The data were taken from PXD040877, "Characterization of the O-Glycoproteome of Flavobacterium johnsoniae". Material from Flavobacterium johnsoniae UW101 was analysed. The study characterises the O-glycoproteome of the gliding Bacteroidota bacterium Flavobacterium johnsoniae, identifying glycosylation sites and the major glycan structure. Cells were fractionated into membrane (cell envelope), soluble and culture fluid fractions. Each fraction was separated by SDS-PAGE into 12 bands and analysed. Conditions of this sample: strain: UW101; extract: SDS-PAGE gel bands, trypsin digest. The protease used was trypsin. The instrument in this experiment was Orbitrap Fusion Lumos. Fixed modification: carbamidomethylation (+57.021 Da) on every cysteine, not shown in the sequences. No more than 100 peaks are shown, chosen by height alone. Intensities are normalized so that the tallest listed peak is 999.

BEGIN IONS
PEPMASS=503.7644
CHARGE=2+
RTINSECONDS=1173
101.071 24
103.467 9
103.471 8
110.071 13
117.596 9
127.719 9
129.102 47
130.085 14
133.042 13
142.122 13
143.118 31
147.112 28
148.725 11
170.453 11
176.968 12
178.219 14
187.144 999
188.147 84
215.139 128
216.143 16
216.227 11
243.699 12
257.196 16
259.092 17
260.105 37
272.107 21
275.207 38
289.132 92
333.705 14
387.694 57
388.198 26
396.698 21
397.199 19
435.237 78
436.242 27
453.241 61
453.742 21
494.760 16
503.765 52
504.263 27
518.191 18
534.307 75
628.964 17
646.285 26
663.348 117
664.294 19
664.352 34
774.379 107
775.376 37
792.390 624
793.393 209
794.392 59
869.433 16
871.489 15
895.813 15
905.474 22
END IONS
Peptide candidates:
  TIEEVCKK (confident)
Modifications: only the fixed ones
Calculated monoisotopic mass: 1005.5165 Da
Precursor error: -2.2 ppm
Share of listed intensity explained: 91%
Bonds covered: 7 of 7
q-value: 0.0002
Taxon: Flavobacterium johnsoniae
Fragment assignments:
y1-H2O	129.102
y1-NH3	130.085
imm(C(cam))	133.042
y1	147.112
a2	187.144
a2 isotope	188.147
b2	215.139
b2 isotope	216.143
y2-H2O	257.196
internal EE	259.092
internal VC	260.105
y2	275.207
internal CK	289.132
y6-H2O^2+	387.694
internal VCK	388.198
y6^2+	396.698
y6^2+ isotope	397.199
y3	435.237
y3 isotope	436.242
y7^2+	453.241
y7^2+ isotope	453.742
parent-H2O^2+	494.760
parent^2+	503.765
parent^2+ isotope	504.263
internal EEVC	518.191
y4	534.307
y5	663.348
y5 isotope	664.352
y6-H2O	774.379
y6-H2O isotope	775.376
y6	792.390
y6 isotope	793.393
y6 2nd isotope	794.392
y7	905.474